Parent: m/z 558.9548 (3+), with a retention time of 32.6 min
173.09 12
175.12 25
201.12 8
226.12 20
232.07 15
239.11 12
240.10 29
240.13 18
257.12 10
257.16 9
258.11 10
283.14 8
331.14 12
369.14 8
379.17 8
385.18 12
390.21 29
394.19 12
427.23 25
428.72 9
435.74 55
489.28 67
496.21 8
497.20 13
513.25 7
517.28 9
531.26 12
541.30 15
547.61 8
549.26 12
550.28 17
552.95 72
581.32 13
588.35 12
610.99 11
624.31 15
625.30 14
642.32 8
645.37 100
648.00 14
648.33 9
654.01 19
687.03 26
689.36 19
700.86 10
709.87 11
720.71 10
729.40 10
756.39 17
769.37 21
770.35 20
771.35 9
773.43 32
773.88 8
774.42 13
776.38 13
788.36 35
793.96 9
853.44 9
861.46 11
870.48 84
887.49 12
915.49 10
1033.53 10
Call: QQEQKYPQGVVSQR (high, 99%)
PTMs: none | Chemical formula: C71H115N23O24 | Monoisotopic mass: 1673.8485 Da | Backbone bonds with an ion: 10 of 13 | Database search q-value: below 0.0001 | Stretches of unproven order: E3-Q4, S12-Q13
Fragment annotation:
y6: 645.37
y8: 870.48
parent-18^3+: 552.95
y4: 489.28
y8^2+: 435.74
b6-17: 788.36
y7: 773.43
b2-17: 240.10
y3: 390.21
y1: 175.12
y8-17^2+: 427.23
internal PQ: 226.12
y7-17: 756.39
b5-18: 624.31
b5-17: 625.30
y10^2+: 581.32
b4-17: 497.20
b2-18: 239.11
b6-18^2+: 394.19
y5: 588.35
y12^2+: 709.87
b2: 257.12
y9: 1033.53
y12-18^2+: 700.86
internal QE: 258.11
y9^2+: 517.28
internal QK: 257.16
y8-17: 853.44
b5: 642.32
b3-17: 369.14
b4-18: 496.21
internal PQG: 283.14

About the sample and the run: The sample is from Cricetulus griseus. Sample conditions: strain: CHO-K1 (monoclonal antibody producing); material: cells; medium: SFM-II; treatment: 37 °C (no shift). Enzymatic digestion was performed using trypsin. Fragment spectra were generated by HCD and measured on Orbitrap Eclipse.